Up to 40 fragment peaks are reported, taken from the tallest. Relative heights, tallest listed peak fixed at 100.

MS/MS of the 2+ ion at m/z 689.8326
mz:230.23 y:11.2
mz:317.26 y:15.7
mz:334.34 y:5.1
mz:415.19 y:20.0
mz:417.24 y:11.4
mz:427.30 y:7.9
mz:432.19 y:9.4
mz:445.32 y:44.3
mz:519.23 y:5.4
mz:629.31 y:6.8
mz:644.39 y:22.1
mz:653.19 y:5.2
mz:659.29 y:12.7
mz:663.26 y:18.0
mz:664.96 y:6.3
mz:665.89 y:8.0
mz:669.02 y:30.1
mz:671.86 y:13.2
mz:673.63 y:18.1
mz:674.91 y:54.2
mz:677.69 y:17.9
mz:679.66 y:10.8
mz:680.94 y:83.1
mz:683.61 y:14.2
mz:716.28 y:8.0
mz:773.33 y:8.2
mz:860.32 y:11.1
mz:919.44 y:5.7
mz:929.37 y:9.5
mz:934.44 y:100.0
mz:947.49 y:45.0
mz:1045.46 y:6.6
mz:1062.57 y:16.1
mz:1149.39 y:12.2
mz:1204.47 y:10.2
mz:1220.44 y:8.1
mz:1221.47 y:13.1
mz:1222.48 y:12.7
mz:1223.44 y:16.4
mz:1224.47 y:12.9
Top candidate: [TMT6plex]-SQPSSGSSPC[Carbamidomethyl]R, probability 99%
Mods: a TMT 6/10/11-plex tag on the N-terminus and carbamidomethylation on C10
Theoretical neutral mass: 1377.6510 Da
Bonds covered: 8 of 10
Source protein: Actin filament-associated protein 1 (Afap1, Q80YS6)
Species: Mus musculus
Residues whose order the peaks leave open: P3-S4, P9-C10
Explained peaks:
- 934.44: y9
- 680.94: p-18^2
- 947.49: b8
- 445.32: b2
- 415.19: y3-17
- 663.26: y6
- 1062.57: y10
- 317.26: b1
- 417.24: a2
- 860.32: b7
- 1204.47: b10
- 432.19: y3
- 773.33: b6
- 716.28: b5
- 427.30: b2-18
- 629.31: b4
- 1045.46: y10-17
- 919.44: a8
- 519.23: y4

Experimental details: Origin (species): Mus musculus. The sample was digested using trypsin. Note that fragmentation was by CID. Expect fragment mass errors of up to 0.5 m/z.